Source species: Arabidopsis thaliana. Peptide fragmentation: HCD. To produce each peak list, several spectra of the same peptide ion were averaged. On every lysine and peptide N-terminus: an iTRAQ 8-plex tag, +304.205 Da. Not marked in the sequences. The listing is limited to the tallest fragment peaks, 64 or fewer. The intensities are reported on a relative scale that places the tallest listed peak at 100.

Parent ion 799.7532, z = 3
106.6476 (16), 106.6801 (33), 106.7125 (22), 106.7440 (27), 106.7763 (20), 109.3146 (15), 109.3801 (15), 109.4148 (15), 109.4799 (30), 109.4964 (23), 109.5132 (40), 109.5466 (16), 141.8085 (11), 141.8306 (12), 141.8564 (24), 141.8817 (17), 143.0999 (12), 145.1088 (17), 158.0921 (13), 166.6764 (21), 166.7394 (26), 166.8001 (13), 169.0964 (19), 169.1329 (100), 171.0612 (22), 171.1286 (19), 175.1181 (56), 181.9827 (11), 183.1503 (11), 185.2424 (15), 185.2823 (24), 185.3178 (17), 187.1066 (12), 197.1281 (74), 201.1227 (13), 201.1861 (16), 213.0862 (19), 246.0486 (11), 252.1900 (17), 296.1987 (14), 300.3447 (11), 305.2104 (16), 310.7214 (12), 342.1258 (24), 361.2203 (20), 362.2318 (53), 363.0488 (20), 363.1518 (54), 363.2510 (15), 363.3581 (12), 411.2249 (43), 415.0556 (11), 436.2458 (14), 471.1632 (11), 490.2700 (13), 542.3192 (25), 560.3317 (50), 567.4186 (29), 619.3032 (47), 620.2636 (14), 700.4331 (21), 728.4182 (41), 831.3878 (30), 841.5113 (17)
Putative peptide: GPTPAIPVVDLSDPDEESVR (prob. 90%)
PTMs: only the fixed ones; Elemental formula: C97[13C]7H169N26[15N]O37; Calculated mass: 2396.2378 Da; Matched intensity: 32%; Residues the ladder does not order: P2-T3, P4-A5, P7-D13, P14-D15, S18-V19
Peak identities:
- y1 +R, 175.12
- y3 +SV, 361.22
- y4 +E, 490.27
- y5 +E, 619.30
- y7 +PD, 831.39
- b1 +G, 362.23
- b3 +PT, 560.33
- b5 +PA, 728.42
- b6 +I, 841.51
- y1-NH3, 158.09
- b3-H2O, 542.32
- a5, 700.43
- internal PVV, 296.20
- internal PDE, 342.13
- internal PVVD, 411.22
- tag ion, 305.21